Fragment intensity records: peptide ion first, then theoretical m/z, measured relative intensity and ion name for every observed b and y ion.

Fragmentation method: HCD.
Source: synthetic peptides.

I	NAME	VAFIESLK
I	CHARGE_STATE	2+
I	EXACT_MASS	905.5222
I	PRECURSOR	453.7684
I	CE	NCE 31
  147.1128 (224) [y1]
  171.1128 (629) [b2]
  260.1969 (44) [y2]
  295.1814 (19) [y5++]
  318.1812 (50) [b3]
  347.2289 (248) [y3]
  368.7156 (67) [y6++]
  404.2342 (7) [y7++]
  431.2653 (22) [b4]
  476.2715 (385) [y4]
  589.3555 (369) [y5]
  647.3399 (29) [b6]
  736.4240 (999) [y6]
  807.4611 (646) [y7]
END

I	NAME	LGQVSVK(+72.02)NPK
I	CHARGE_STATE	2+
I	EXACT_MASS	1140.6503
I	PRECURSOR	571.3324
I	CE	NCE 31
  147.1128 (151) [y1]
  171.1128 (135) [b2]
  244.1656 (999) [y2]
  299.1714 (407) [b3]
  358.2085 (188) [y3]
  372.7162 (15) [y6++]
  398.2398 (76) [b4]
  422.2504 (44) [y7++]
  485.2718 (11) [b5]
  486.2797 (69) [y8++]
  498.2797 (40) [b9++]
  514.7904 (5) [y9++]
  558.3246 (217) [y4]
  584.3402 (8) [b6]
  657.3930 (121) [y5]
  744.4250 (653) [y6]
  843.4935 (301) [y7]
  971.5520 (5) [y8]
  995.5520 (3) [b9]
  1028.5735 (96) [y9]
END

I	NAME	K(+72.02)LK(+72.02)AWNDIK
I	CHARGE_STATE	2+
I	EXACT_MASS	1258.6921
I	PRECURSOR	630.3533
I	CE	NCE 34
  147.1128 (452) [y1]
  260.1969 (448) [y2]
  314.2074 (312) [b2]
  375.2238 (105) [y3]
  489.2667 (222) [y4]
  514.3235 (562) [b3]
  530.2953 (28) [y8++]
  585.3607 (120) [b4]
  675.3461 (375) [y5]
  746.3832 (696) [y6]
  771.4399 (28) [b5]
  885.4828 (30) [b6]
  946.4993 (999) [y7]
  1000.5098 (54) [b7]
  1059.5834 (339) [y8]
END

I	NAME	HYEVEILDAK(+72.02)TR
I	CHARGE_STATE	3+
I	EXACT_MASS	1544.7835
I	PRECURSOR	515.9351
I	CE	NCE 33
  175.1190 (222) [y1]
  238.6450 (12) [y3++]
  274.1635 (14) [y4++]
  276.1666 (111) [y2]
  301.1295 (208) [b2]
  329.6452 (12) [b5++]
  331.6770 (9) [y5++]
  388.2191 (12) [y6++]
  430.1721 (132) [b3]
  476.2827 (177) [y3]
  529.2405 (190) [b4]
  547.3198 (441) [y4]
  658.2831 (689) [b5]
  662.3468 (999) [y5]
  771.3672 (322) [b6]
  775.4308 (314) [y6]
  884.4512 (9) [b7]
  888.5149 (48) [y7]
  999.4782 (20) [b8]
  1070.5153 (5) [b9]
END

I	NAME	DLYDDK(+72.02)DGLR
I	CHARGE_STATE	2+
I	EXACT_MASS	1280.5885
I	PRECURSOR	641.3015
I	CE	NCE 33
  175.1190 (134) [y1]
  229.1183 (257) [b2]
  288.2030 (22) [y2]
  330.6874 (4) [y5++]
  345.2245 (348) [y3]
  388.2009 (15) [y6++]
  392.1816 (17) [b3]
  445.7143 (8) [y7++]
  460.2514 (174) [y4]
  507.2086 (7) [b4]
  527.2460 (73) [y8++]
  660.3675 (291) [y5]
  775.3945 (481) [y6]
  890.4214 (999) [y7]
  1053.4847 (822) [y8]
  1107.4840 (12) [b9]
END